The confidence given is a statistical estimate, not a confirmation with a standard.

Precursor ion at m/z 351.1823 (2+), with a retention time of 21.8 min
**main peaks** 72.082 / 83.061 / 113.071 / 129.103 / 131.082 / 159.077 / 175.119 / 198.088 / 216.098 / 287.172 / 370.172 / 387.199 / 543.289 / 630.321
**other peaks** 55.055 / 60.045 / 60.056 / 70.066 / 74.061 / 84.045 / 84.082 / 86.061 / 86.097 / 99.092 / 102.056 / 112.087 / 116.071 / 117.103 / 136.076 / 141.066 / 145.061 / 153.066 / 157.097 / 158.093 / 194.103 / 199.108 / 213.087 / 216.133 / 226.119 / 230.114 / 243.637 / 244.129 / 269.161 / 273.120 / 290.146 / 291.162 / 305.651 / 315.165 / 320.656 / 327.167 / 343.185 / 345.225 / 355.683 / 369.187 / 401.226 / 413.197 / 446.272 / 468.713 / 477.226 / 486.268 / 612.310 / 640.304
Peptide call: TGGVPDR (prob. 70%)
Precursor neutral mass: 700.350 Da
Assigned peaks:
387.199 → y3
72.082 → V immonium
175.119 → y1
543.289 → y5
131.082 → a2
198.088 → b3-H2O
159.077 → b2
129.103 → internal GV-CO
287.172 → a4
370.172 → y3-NH3
216.098 → b3
70.066 → P immonium
141.066 → b2-H2O
486.268 → y4
213.087 → internal PD
273.120 → y2-NH3
112.087 → R-NH3 immonium
315.165 → b4
290.146 → y2
158.093 → y1-NH3
157.097 → internal GV
369.187 → y3-H2O
74.061 → a1
243.637 → y4²⁺

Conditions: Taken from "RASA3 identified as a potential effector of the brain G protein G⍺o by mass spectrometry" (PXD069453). Organism(s): Mus musculus. Conditions of this sample: material: whole brain lysate immunoprecipitate; treatment: anti-Gαo IP, GDP; dose: 100 µM nucleotide; extract: gel plug in-gel tryptic digest. Proteolytic enzyme: trypsin. Acquisition instrument: Q Exactive Plus.